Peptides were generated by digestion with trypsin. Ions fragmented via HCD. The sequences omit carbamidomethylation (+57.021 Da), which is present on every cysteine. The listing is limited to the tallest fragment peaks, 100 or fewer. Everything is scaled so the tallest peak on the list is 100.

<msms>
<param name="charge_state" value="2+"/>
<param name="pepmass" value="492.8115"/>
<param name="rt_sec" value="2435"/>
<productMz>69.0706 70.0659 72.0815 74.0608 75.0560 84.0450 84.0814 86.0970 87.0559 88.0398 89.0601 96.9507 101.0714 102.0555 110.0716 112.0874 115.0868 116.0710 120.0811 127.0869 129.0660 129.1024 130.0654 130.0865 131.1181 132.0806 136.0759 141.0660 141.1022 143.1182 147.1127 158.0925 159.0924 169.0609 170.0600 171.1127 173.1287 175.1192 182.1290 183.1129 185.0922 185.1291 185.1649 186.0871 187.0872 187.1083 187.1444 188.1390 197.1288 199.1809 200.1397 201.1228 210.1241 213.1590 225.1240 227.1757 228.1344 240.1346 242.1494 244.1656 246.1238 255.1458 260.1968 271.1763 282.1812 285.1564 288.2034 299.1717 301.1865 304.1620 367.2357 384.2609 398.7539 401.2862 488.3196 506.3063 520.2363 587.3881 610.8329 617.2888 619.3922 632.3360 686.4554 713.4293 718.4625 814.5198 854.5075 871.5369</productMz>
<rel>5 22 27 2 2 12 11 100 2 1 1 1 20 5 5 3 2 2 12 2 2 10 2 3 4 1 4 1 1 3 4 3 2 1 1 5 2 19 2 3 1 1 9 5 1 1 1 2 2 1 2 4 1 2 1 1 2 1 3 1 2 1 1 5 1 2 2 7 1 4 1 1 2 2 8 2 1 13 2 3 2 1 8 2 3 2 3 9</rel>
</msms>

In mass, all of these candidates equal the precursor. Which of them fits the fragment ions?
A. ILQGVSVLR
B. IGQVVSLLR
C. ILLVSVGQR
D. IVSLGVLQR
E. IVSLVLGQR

B, i.e. IGQVVSLLR.

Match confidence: 99%
Peak labels: 175.1192 -> y1 | 288.2034 -> y2 | 401.2862 -> y3 | 488.3196 -> y4 | 587.3881 -> y5 | 686.4554 -> y6 | 814.5198 -> y7 | 871.5369 -> y8 | 171.1127 -> b2 | 299.1717 -> b3 | 158.0925 -> y1-NH3 | 384.2609 -> y3-NH3 | 398.7539 -> y7-H2O^2 | 854.5075 -> y8-NH3 | 143.1182 -> a2 | 271.1763 -> a3 | 173.1287 -> int SL-CO | 183.1129 -> int SL-H2O | 186.0871 -> int GQ | 187.1083 -> int VS | 199.1809 -> int LL-CO | 200.1397 -> int QV-CO | 201.1228 -> int SL | 227.1757 -> int LL | 228.1344 -> int QV | 285.1564 -> int GQV | 72.0815 -> imm V | 84.0450 -> imm Q-NH3 | 86.0970 -> imm L/I | 101.0714 -> imm Q | 112.0874 -> imm R-NH3